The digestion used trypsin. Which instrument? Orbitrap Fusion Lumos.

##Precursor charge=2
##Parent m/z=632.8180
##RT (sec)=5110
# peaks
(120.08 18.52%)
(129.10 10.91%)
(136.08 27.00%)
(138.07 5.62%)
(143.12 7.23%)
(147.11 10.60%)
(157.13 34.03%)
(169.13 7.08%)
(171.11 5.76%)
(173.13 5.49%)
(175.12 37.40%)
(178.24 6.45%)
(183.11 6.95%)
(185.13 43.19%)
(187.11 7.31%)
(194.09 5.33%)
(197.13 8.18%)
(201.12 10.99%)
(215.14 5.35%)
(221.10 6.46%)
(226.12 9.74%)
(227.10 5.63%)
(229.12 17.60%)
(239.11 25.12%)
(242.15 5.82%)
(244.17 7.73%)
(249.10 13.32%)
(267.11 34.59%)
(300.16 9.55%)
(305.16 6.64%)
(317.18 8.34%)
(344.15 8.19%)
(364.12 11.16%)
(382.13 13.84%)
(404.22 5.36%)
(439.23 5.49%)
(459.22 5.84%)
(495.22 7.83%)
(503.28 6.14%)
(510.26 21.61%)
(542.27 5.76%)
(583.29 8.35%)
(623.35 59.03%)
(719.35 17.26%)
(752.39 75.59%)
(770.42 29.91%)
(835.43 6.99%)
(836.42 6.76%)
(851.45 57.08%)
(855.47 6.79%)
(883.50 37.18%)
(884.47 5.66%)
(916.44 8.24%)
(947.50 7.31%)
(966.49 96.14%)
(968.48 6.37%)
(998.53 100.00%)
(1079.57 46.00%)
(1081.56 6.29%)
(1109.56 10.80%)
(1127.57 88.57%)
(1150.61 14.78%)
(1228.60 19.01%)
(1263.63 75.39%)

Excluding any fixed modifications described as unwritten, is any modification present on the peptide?
No, nothing to report.

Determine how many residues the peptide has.
Peptide length = 10 residues.

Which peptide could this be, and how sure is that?
HEDLFTTVFR (confident)

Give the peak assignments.
120.08 is immonium F; 175.12 is y1; 239.11 is a2; 249.10 is b2-H2O; 267.11 is b2; 305.16 is y2-NH3; 364.12 is b3-H2O; 382.13 is b3; 495.22 is b4; 623.35 is y5; 770.42 is y6; 883.50 is y7; 998.53 is y8; 1109.56 is y9-H2O; 1127.57 is y9
Probable co-eluting peptide: LALDVEIATYR, charge 2, m/z 632.35; its peaks: 185.13 is b2; 439.23 is y3; 510.26 is y4; 752.39 is y6; 966.49 is y8; 1079.57 is y9; 1150.61 is y10